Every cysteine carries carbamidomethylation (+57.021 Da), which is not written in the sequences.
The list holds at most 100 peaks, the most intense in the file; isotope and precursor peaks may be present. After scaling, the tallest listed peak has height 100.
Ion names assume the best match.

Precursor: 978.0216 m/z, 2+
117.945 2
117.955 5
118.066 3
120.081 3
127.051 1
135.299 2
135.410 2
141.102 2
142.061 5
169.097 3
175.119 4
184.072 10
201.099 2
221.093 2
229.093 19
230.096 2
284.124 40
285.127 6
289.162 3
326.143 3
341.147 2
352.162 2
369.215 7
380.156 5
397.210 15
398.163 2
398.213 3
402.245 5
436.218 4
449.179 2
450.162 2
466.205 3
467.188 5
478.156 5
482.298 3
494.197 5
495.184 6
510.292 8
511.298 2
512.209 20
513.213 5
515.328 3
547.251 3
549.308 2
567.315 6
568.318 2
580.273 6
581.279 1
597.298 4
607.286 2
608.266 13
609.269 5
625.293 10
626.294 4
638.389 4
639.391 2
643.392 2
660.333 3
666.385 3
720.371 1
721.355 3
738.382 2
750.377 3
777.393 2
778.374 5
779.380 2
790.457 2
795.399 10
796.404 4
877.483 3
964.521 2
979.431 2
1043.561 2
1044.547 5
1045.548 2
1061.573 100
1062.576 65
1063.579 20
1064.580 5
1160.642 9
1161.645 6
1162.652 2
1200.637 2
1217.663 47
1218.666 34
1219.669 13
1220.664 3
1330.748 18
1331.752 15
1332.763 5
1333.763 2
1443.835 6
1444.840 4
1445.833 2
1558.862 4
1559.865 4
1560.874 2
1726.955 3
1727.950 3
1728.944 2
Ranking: unknown

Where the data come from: Sample organism: Chlorella vulgaris. Recorded for this sample: material: whole cells; treatment: spark discharge; extract: pellet; time: directly processed. Digestion enzyme: trypsin. Instrument: Q Exactive (fragmentation by HCD).